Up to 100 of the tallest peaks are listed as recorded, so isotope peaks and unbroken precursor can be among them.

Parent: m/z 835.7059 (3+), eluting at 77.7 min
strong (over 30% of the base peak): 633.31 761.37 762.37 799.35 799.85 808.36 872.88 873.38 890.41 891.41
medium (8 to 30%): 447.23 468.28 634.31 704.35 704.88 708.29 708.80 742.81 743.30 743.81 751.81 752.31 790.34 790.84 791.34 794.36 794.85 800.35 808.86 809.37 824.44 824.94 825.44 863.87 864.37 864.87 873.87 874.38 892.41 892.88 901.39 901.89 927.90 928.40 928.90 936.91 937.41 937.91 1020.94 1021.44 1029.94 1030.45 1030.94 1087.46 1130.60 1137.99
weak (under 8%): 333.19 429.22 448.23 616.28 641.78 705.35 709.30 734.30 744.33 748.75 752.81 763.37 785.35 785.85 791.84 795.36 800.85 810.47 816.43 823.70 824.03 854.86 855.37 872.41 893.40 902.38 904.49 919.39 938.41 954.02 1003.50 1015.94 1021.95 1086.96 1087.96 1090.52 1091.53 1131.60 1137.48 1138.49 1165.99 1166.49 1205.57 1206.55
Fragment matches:
y3: 333.19
y4: 447.23
y5: 633.31
y6: 704.35
y7: 761.37
y8: 890.41
y9: 1003.50
y10: 1090.52
y11: 1205.57
b13(2+): 708.29
b14(2+): 751.81
b15(2+): 808.36
b16(2+): 872.88
b17(2+): 901.39
b18(2+): 936.91
b19(2+): 1029.94
b20(2+): 1086.96
b21(2+): 1137.48
b22(2+): 1165.99
y4-H2O: 429.22
y5-NH3: 616.28
y8-H2O: 872.41
b12-H2O(2+): 641.78
b14-H2O(2+): 742.81
b15-H2O(2+): 799.35
b16-H2O(2+): 863.87
b17-NH3(2+): 892.88
b18-H2O(2+): 927.90
b19-H2O(2+): 1020.94
y4 iso1: 448.23
y5 iso1: 634.31
y6 iso1: 705.35
b13(2+) iso1: 708.80
b13(2+) iso2: 709.30
b14(2+) iso1: 752.31
b14(2+) iso2: 752.81
y7 iso1: 762.37
y7 iso2: 763.37
b15-H2O(2+) iso1: 799.85
b15-H2O(2+) iso2: 800.35
b15-H2O(2+) iso3: 800.85
b15(2+) iso1: 808.86
b16-H2O(2+) iso1: 864.37
b16-H2O(2+) iso2: 864.87
b16(2+) iso1: 873.38
b16(2+) iso2: 873.87
b16(2+) iso3: 874.38
y8 iso1: 891.41
y8 iso2: 892.41
b17(2+) iso1: 901.89
b17(2+) iso2: 902.38
b18-H2O(2+) iso1: 928.40
b18-H2O(2+) iso2: 928.90
b18(2+) iso1: 937.41
b18(2+) iso2: 937.91
b18(2+) iso3: 938.41
b19-H2O(2+) iso1: 1021.44
b19-H2O(2+) iso2: 1021.95
b19(2+) iso1: 1030.45
b19(2+) iso2: 1030.94
b20(2+) iso1: 1087.46
b20(2+) iso2: 1087.96
y10 iso1: 1091.53
b21(2+) iso1: 1137.99
b21(2+) iso2: 1138.49
b22(2+) iso1: 1166.49
Possible peptides: {"YGTGSNFSHYSVDSIEGAWNTGR": "very high"}
Molecular formula: C109H153N31O38
Calculated monoisotopic mass: 2504.0993 Da
Error: -1.4 ppm
Share of listed intensity explained: 80%
Bonds covered: 11 of 22
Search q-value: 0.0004
Measured neutral mass: 2504.096 Da

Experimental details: Sample conditions: organism: acid mine drainage microbial community; material: biofilm; time: time point 0; setting: laboratory bioreactor, 40 °C, aerobic. Cleaved with trypsin. Instrument and fragmentation method: LTQ Orbitrap Velos, CID.